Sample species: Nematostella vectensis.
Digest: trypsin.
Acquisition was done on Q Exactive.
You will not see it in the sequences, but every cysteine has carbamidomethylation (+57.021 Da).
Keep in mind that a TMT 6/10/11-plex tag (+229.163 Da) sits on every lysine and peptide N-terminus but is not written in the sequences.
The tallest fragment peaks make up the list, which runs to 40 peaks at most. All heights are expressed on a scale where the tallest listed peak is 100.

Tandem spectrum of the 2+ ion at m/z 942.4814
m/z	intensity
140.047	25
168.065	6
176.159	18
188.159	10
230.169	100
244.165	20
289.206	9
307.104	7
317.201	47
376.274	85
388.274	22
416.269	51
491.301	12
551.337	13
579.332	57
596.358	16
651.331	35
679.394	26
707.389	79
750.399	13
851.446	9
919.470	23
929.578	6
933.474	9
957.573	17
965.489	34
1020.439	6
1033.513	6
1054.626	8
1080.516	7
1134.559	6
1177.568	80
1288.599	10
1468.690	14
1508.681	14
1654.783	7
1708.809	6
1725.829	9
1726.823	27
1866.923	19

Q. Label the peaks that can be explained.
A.
ion	m/z
tag ion	230.169
a1	289.206
b1	317.201
y1	376.274
a2	388.274
b2	416.269
y2	491.301
a3	551.337
b3	579.332
y3	651.331
a4	679.394
b4	707.389
y4	750.399
y5	851.446
b6	919.470
precursor-H2O 2+	933.474
y6	965.489
b7	1033.513
y7	1080.516
b8	1134.559
y8	1177.568
y9-NH3	1288.599
y10	1468.690
b11	1508.681

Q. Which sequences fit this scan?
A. SVYQPDNTVCDK 99%

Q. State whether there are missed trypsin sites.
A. No missed cleavages.

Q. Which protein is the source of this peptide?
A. ADAM10 endopeptidase (NEMVEDRAFT_v1g175837, A7SZR7), residues 520 to 531.

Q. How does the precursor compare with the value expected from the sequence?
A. Theory gives m/z 942.4823; the error is then -1.0 ppm.

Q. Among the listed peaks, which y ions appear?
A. y1, y2, y3, y4, y5, y6, y7, y8 and y10.